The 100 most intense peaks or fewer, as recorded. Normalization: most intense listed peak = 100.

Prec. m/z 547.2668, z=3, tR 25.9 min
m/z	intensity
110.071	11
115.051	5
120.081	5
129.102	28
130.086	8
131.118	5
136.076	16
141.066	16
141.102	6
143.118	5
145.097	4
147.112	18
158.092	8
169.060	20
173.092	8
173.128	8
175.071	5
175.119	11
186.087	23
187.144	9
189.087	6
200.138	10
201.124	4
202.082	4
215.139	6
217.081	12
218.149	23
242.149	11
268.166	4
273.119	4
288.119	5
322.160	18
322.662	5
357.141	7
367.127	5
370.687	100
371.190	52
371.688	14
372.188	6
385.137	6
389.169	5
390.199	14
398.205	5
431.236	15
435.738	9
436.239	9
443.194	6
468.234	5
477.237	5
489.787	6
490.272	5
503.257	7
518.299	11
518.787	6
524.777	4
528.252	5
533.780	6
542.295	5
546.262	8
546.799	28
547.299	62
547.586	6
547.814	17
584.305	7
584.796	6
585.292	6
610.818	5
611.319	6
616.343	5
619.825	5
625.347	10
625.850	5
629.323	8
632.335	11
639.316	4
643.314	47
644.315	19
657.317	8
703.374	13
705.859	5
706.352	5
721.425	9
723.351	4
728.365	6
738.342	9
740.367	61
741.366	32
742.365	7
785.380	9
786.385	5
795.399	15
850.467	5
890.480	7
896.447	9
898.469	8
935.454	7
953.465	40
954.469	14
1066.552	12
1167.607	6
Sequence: ANSEATLGTYK(+114.04)GDAK, probability 99%
PTMs: a diglycine remnant of ubiquitin on K11
Formula: C68H110N20O27
Calculated mass: 1638.7849 Da
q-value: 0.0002
Measured neutral mass: 1638.779 Da
Order taken from the database: A1-N2, G12-D13
Fragment annotation: 147.112: y1, 218.149: y2, 390.199: y4, 632.335: y5, 795.399: y6, 398.205: y6^2, 896.447: y7, 953.465: y8, 477.237: y8^2, 1066.552: y9, 533.780: y9^2, 1167.607: y10, 584.305: y10^2, 619.825: y11^2, 186.087: b2, 273.119: b3, 129.102: y1-18, 130.086: y1-17, 200.138: y2-18, 201.124: y2-17, 372.188: y4-18, 935.454: y8-18, 468.234: y8-18^2, 524.777: y9-18^2, 610.818: y11-18^2, 169.060: b2-17, 385.137: b4-17, 738.342: b14-18^2, 158.092: a2, 288.119: internal SEA, 389.169: internal SEAT, 136.076: imm(Y), 611.319: y11-18^2 13C, 954.469: y8 13C

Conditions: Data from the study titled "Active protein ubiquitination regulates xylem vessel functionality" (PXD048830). The origin of the sample is Arabidopsis thaliana. Arabidopsis seedlings carrying inducible VND7-VP16-GR, vector control, and seiv6 or seiv9 suppressor mutants were treated with dexamethasone or DMSO for 6 h. Ubiquitinated peptides were enriched and profiled to see how VND7 induction changes ubiquitination and how seiv mutations disturb it. Urea lysis, filter-aided trypsin digestion, K-ε-GG immunoaffinity enrichment of ubiquitinated peptides, label-free; EASY-nLC 1200 C18 115 min gradient, Q Exactive Plus, data-dependent TOP15. Experimental condition: material: seedling; treatment: dexamethasone (DEX); dose: 10 uM; time: 6 h; medium: Murashige and Skoog medium; extract: ubiquitin remnant (K-ε-GG) peptide immunoprecipitation. The protease here was trypsin. Spectra from Q Exactive Plus, fragmentation method HCD.